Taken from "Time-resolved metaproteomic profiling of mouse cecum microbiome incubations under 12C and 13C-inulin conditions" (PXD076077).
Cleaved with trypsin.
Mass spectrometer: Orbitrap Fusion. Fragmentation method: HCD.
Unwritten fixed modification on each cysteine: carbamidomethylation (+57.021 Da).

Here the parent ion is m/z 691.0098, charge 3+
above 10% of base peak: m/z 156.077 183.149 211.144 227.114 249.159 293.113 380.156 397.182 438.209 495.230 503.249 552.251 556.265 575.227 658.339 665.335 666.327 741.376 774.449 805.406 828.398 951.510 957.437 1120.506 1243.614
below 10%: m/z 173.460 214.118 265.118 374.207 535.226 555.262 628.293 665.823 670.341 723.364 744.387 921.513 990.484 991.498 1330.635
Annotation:
156.077,y1 +H
227.114,y2 +A
438.209,y4 +PN
495.230,y5 +G
552.251,y6 +G
665.335,y7 +L
828.398,y8 +Y
957.437,y9 +E
1120.506,y10 +Y
1330.635,y12 +PL
665.823,y12^2
214.118,b3 +AAA
628.293,b7
741.376,b8 +L
951.510,b10 +PL
1243.614,b12 +YE
535.226,y6-NH3
723.364,b8-H2O
183.149,internal LP-CO
211.144,internal LP
265.118,internal YE-CO
293.113,internal YE
374.207,internal PLY
503.249,internal PLYE
Best match: AAADELGLPLYEYLGGPNAH, probability 99%
Mods: none | Precursor error: +0.8 ppm | Specificity: one end was not made by the enzyme